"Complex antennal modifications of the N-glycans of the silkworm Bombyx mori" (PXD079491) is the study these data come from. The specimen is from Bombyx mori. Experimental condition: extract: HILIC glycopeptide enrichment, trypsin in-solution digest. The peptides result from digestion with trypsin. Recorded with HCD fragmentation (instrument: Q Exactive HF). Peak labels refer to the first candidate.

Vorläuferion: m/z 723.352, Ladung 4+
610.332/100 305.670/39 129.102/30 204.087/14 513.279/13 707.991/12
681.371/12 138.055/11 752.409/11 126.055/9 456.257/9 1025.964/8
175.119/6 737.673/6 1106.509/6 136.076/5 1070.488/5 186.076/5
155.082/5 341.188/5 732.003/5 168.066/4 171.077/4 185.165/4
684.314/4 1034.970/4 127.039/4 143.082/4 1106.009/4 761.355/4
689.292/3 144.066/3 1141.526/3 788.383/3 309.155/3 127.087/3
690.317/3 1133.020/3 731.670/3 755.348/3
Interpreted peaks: {"y1": 175.12, "y4": 456.26, "y5": 513.28, "y6": 610.33, "y6++": 305.67, "y7": 681.37, "y7++": 341.19, "y8": 752.41, "b22-NH3++": 1025.96, "a2": 185.17, "internal-GP-CO": 127.09, "internal-AA": 143.08, "internal-GP": 155.08}
Best match: LVKPSGPNNNNSNNNGGGSSGTAAAPGPSPR
ID confidence: 60%
Measured neutral mass: 2889.379 Da